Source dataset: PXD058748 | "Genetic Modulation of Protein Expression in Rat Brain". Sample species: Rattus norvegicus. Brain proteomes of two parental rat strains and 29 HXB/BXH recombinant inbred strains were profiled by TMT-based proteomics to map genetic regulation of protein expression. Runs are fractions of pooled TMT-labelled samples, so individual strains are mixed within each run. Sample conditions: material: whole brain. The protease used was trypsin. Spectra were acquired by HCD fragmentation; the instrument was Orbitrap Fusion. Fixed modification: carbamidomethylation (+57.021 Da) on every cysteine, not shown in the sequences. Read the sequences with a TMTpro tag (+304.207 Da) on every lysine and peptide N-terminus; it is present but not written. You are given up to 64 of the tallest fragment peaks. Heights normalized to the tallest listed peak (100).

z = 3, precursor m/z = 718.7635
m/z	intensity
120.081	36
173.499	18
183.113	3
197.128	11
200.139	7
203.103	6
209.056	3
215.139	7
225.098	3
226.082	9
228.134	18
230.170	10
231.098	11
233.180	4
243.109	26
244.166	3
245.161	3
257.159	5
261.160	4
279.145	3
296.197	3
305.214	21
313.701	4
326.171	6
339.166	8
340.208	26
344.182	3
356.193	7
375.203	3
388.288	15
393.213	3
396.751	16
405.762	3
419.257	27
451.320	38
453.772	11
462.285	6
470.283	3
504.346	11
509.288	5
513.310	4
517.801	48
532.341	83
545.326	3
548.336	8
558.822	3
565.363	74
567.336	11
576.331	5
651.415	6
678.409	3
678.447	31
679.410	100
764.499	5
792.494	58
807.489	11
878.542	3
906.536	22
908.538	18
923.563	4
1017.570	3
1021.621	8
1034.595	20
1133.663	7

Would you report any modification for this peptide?
No reportable modification.

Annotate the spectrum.
immonium F 120.081
int LT-H2O 197.128
int LN-CO 200.139
int TE-CO 203.103
int LT 215.139
int LN 228.134
int TE 231.098
int NQ 243.109
int IF 261.160
whole tag 305.214
int LTE-H2O 326.171
int LTE 344.182
int LNQ 356.193
int FLN 375.203
b1 419.257
y1 451.320
a2 504.346
b2 532.341
y2-NH3 548.336
y2 565.363
a3 651.415
y3 678.447
b3 679.410
a4 764.499
b4 792.494
y4 807.489
a5 878.542
b5 906.536
y5 908.538
b6-NH3 1017.570
y6 1021.621
b6 1034.595
b7 1133.663

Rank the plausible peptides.
NIFLNQVLTEINK, near certain, 99%

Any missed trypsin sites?
The peptide contains none.

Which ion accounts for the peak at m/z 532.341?
Peak at m/z 532.341, assigned b2: the first 2 residues (NI), charge 1+.